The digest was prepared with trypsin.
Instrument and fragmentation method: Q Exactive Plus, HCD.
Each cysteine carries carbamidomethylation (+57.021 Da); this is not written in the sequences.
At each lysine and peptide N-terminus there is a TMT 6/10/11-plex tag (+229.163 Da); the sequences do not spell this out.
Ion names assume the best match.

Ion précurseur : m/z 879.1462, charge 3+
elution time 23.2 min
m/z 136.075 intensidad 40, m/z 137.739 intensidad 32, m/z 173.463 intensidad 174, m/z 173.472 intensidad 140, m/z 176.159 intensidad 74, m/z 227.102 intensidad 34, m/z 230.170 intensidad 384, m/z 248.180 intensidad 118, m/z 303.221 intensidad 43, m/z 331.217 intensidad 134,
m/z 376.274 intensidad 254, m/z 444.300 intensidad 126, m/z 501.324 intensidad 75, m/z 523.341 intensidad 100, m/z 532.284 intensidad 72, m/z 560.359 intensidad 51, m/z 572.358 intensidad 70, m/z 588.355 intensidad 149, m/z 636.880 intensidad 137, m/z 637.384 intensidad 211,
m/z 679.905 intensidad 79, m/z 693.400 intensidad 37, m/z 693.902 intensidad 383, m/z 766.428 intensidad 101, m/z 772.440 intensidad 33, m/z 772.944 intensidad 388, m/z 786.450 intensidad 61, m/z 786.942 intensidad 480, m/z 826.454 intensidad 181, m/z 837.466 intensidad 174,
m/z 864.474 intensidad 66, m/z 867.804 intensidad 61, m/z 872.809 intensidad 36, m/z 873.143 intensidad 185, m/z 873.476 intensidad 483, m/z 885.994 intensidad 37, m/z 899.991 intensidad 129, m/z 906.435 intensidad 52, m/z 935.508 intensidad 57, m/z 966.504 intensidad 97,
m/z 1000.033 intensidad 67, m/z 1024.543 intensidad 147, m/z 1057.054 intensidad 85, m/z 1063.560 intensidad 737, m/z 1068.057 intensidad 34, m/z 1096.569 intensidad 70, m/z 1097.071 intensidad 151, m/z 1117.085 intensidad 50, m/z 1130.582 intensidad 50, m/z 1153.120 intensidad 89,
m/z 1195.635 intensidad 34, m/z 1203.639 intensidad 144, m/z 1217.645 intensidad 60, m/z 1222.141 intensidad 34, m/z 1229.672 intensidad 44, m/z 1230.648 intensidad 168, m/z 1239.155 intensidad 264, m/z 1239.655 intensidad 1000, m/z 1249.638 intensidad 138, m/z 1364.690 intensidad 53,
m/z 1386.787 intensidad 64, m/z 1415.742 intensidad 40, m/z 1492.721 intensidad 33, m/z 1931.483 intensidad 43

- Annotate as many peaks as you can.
  y1 (376.274); y2 (523.341); y3 (637.384); y4 (766.428); y5 (837.466); y6 (966.504); y7 (1063.560); y7^2 (532.284); y8 (1249.638); y10 (1492.721); y13^2 (1024.543); y14^2 (1068.057); y15^2 (1096.569); y16^2 (1153.120); b1 (331.217); b2 (444.300); b3 (501.324); b4 (588.355); b6 (786.450); b7^2 (572.358); b8^2 (636.880); b9 (1386.787); b9^2 (693.902); b10^2 (786.942); b12^2 (899.991); b13^2 (935.508); b14^2 (1000.033); b15^2 (1057.054); b16^2 (1130.582); b11-H2O^2 (826.454); a1 (303.221); a4 (560.359); p-H2O^3 (873.143); p-NH3^3 (873.476); int(PE) (227.102); cleaved tag (230.170); y15^2+i (1097.071)

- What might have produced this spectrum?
  TLGSPTKENWPEAENFK
Chance of being right: 99%
Lower-ranked matches: none in contention

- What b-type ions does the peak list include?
  b1, b2, b3, b4, b6, b7, b8, b9, b10, b12, b13, b14, b15 and b16.

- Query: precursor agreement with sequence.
  The computed m/z is 879.1493; the error is therefore -3.6 ppm.